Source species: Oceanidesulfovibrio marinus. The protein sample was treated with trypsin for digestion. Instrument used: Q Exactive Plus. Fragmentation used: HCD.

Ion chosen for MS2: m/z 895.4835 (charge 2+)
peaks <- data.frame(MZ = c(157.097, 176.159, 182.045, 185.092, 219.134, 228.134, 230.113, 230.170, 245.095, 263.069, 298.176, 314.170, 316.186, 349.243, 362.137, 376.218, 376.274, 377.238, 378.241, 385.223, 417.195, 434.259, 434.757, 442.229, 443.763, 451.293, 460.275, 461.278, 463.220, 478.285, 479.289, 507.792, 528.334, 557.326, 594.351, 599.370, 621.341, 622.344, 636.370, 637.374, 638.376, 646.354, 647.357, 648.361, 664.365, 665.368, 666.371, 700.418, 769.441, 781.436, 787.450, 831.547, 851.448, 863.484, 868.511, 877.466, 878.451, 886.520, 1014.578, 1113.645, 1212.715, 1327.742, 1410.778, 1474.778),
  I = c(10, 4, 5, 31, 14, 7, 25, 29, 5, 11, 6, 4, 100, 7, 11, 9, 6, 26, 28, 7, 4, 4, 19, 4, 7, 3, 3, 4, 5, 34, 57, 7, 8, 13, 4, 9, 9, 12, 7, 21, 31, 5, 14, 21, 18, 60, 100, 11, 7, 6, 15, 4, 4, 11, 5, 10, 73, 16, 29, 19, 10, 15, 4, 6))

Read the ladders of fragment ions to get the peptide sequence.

The precursor is at m/z 895.4835, its charge is 2+, and its neutral mass is 1788.952 Da.

The y-ion series, read from the C-terminus, with a start of 19.018 (water plus a proton):
y2 219.134: +200.116 = a gap consistent with L/I + S, or T + V
y3 316.186: +97.052 = P
y4 463.220: +147.034 = M(+15.99)
Last y ion to MH+: 1326.74 = an unassigned stretch

b ions, from the N-terminus, starting at a proton (1.007):
b ion 528.334: +527.327 = an unassigned stretch
b ion 599.370: +71.036 = A
b ion 700.418: +101.048 = T
b ion 787.450: +87.032 = S
b ion 886.520: +99.070 = V
b ion 1014.578: +128.058 = Q
b ion 1113.645: +99.067 = V
b ion 1212.715: +99.070 = V
b ion 1327.742: +115.027 = D
b ion 1474.778: +147.036 = M(+15.99)
Spacing between the final b ion and MH+ minus water: 297.17 = an unassigned stretch

These singly charged ions give only part of the sequence: [527.327]ATSVQVVDM(ox)P[200.116].

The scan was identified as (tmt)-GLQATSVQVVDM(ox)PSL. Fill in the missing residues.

Gap 527.327 -> (tmt)-GLQ (527.327)
Gap 200.116 -> SL (200.116)
Whole peptide: calculated 1788.949 Da, measured 1788.952.

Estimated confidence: 99%
Ions assigned: {"219.134": "y2", "230.170": "whole tag", "298.176": "y3-H2O", "314.170": "VVD internal", "316.186": "y3", "362.137": "VDM(ox) internal", "442.229": "QVVD internal", "463.220": "y4", "528.334": "b3", "599.370": "b4", "700.418": "b5", "769.441": "b6-H2O", "787.450": "b6", "863.484": "parent-CH4SO++", "868.511": "b7-H2O", "886.520": "b7", "1014.578": "b8", "1113.645": "b9", "1212.715": "b10", "1327.742": "b11", "1410.778": "b12-CH4SO", "1474.778": "b12"}